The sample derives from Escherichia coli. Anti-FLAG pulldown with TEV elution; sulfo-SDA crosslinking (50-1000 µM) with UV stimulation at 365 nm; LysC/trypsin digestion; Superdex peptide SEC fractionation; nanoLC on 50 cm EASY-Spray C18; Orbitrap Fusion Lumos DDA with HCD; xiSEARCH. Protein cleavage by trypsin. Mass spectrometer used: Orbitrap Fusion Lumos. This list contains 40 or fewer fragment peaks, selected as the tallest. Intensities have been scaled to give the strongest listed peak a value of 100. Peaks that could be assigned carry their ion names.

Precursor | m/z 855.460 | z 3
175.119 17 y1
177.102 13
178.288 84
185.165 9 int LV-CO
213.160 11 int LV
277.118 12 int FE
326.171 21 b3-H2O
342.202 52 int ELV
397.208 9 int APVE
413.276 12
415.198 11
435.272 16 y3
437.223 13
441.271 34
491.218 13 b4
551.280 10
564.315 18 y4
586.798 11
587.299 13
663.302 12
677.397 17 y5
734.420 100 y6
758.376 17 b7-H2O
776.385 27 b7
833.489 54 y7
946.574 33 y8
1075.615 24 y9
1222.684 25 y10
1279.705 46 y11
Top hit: LTEM(ox)ITAPVEALGFELVGIEFIR
Conf.: 99%
Theoretical neutral mass: 2563.3608 Da
Source protein: Ribosome maturation factor RimP (rimP, P0A8B0)
Location: 10-32
Precursor neutral mass: 2563.358 Da
Residues the ladder does not order: L1-M4, I5-A7, P8-L12, F21-I22